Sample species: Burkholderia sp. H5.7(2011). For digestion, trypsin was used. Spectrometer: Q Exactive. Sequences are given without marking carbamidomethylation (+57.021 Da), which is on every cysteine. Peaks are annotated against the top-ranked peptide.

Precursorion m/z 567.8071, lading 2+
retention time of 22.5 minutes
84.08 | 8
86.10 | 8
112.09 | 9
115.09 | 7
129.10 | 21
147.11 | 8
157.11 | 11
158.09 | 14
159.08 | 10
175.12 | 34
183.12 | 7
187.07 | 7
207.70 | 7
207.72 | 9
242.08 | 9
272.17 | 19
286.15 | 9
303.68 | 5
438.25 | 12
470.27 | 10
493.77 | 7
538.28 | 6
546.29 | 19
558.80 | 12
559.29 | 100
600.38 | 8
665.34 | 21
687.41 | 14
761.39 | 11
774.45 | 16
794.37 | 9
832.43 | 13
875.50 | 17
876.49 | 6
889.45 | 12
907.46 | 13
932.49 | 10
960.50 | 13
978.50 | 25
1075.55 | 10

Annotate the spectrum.
| m/z | ion |
|---|---|
| 175.12 | y1 |
| 665.34 | y7 |
| 794.37 | y8 |
| 907.46 | y9 |
| 978.50 | y10 |
| 470.27 | b4 |
| 761.39 | b7 |
| 832.43 | b8 |
| 889.45 | b9 |
| 960.50 | b10 |
| 157.11 | y1-H2O |
| 158.09 | y1-NH3 |
| 286.15 | y3-NH3 |
| 932.49 | a10 |
| 558.80 | prec-H2O++ |
| 559.29 | prec-NH3++ |
| 86.10 | imm(L/I) |
| 112.09 | imm(R-NH3) |

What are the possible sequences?
RAIEYGAAGAR
Certainty: 99%

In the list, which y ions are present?
y1, y7, y8, y9 and y10.